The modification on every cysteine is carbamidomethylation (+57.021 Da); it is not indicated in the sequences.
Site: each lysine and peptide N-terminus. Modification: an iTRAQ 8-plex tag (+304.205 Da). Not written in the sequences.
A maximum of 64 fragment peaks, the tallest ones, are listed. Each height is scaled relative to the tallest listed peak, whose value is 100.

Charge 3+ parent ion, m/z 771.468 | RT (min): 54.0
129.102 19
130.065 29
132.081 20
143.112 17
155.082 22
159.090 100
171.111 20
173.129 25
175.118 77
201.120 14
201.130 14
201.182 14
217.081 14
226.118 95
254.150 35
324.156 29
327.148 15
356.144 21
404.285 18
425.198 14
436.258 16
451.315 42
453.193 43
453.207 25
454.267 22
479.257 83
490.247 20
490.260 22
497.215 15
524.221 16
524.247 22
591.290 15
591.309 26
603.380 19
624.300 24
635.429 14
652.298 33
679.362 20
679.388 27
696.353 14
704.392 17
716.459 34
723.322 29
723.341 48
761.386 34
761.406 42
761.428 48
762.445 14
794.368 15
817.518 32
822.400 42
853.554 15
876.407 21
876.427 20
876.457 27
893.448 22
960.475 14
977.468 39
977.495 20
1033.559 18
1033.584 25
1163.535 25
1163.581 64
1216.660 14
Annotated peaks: 451.315 (y1 +K), 635.429 (y3 +AL), 853.554 (y5 +FA), 404.285 (b1 +V), 603.380 (b3 +QA), 716.459 (b4 +L), 817.518 (b5 +T), 1033.584 (b7 +TD), 1216.660 (b9-NH3)
Likeliest peptide: VQALTTDISLIFAALK
Confidence in the match: fairly confident
Modified residues: only the fixed ones
Calculated mass: 2311.3976 Da
Bonds covered: 8 of 15
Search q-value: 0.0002

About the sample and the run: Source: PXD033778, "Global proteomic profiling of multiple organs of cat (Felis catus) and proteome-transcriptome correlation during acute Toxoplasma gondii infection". The biological source of the sample is Felis catus. Conditions of this sample: time: 7 days post-infection. Cleavage enzyme: trypsin. Run on TripleTOF 5600.